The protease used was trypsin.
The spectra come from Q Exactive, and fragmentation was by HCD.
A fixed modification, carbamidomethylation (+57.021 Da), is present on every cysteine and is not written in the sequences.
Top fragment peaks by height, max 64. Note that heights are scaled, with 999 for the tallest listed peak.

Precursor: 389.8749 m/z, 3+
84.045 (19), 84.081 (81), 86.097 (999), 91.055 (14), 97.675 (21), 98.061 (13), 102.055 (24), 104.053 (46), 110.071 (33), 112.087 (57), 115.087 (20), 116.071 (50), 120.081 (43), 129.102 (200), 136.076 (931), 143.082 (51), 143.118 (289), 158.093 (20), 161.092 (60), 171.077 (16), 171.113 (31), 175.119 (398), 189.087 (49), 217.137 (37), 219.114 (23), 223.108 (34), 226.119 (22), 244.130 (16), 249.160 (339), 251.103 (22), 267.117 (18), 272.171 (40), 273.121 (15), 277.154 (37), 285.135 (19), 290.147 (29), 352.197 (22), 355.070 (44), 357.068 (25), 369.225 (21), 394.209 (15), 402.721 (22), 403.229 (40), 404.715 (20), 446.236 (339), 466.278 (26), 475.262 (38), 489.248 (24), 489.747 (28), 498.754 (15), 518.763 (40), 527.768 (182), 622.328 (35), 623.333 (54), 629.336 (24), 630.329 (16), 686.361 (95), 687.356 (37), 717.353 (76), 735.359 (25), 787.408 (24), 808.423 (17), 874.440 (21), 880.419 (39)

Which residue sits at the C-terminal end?
R = arginine.

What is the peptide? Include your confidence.
LYSTGSRLDR 0.99

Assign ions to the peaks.
86.097  imm. L/I
136.076  imm. Y
175.119  y1
249.160  a2
446.236  y8 2+
527.768  y9 2+
686.361  y6-NH3
161.092  int. ST-CO
112.087  imm. R-NH3
189.087  int. ST
518.763  y9-H2O 2+
403.229  y3
277.154  b2
223.108  int. YS-CO
290.147  y2
787.408  y7-NH3
629.336  y5-NH3
251.103  int. YS
352.197  y6 2+
402.721  y7 2+
874.440  y8-NH3
158.093  y1-NH3
171.077  int. ST-H2O
394.209  y7-NH3 2+
273.121  y2-NH3

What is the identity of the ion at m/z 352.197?
m/z 352.197, ion y6 2+, the last 6 residues (GSRLDR), charge 2+.

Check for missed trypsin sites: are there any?
Yes, 1; the enzyme did not cut after R7.

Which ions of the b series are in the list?
b2.

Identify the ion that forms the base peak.
At m/z 86.097 the ion is imm. L/I, which denotes the immonium ion of leucine or isoleucine.